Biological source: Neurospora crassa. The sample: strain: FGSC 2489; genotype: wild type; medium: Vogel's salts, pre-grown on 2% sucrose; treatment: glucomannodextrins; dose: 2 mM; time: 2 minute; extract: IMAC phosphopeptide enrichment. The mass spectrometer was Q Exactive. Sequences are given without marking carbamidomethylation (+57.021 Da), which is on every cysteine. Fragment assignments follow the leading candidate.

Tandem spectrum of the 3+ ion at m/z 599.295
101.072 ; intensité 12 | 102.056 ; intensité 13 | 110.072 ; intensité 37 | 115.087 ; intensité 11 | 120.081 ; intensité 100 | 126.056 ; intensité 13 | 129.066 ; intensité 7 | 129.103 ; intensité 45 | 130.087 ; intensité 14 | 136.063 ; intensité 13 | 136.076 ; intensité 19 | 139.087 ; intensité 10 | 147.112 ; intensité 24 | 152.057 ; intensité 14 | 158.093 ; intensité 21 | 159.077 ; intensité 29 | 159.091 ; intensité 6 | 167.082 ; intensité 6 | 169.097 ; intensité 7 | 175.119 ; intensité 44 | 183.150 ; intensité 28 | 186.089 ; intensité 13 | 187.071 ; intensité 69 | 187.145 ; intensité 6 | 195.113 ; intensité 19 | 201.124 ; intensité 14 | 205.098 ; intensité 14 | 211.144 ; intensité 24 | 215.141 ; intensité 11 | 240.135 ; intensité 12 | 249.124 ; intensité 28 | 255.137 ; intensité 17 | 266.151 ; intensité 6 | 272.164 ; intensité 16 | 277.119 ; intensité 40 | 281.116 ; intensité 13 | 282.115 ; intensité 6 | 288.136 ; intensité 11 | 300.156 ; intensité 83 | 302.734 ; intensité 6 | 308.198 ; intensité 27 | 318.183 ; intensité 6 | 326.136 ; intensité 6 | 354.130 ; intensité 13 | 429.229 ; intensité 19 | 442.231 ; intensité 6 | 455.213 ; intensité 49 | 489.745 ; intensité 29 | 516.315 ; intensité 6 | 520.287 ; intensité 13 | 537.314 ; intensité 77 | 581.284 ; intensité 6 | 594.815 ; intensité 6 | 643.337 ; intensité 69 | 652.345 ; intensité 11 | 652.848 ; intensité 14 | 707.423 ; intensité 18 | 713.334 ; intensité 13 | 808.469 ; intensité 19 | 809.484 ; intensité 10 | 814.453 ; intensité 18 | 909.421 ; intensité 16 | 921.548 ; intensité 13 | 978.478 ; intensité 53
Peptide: none found
Observed mass: 1794.863 Da